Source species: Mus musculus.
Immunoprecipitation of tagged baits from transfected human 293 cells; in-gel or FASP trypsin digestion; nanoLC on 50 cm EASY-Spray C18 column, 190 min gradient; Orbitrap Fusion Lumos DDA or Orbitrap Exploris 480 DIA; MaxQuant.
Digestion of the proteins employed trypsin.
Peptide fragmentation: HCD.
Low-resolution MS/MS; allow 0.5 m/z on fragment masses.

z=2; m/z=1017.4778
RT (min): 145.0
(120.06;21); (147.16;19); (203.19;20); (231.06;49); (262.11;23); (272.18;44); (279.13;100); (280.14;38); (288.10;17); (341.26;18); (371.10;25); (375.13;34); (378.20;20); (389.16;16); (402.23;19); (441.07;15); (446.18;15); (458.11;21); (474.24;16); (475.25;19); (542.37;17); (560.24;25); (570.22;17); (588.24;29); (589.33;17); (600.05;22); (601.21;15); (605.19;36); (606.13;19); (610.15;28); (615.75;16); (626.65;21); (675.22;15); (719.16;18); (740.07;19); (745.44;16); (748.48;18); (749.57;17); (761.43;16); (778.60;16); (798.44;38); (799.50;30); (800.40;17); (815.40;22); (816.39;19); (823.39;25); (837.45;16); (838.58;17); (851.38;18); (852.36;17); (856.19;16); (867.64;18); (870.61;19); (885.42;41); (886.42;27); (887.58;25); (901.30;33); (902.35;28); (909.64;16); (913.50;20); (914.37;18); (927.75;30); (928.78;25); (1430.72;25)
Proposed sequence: TEFNLM(+15.99)YAYSPLNAMPR (confidence 99%)
Modifications: oxidation on M6
Calculated monoisotopic mass: 2032.9387 Da
Matched intensity: 28%
Backbone bonds with an ion: 8 of 16
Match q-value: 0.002
Protein's organism: Mus musculus
Neutral mass: 2032.941 Da
Fragment annotation:
120.06: imm. F
203.19: a2
231.06: b2
272.18: y2
378.20: b3
474.24: y4
475.25: b4-NH3
560.24: y10^2
570.22: y5-H2O
588.24: y5 or b5-NH3
605.19: b5
606.13: b5 iso1
798.44: y7
885.42: y8
886.42: y8 iso1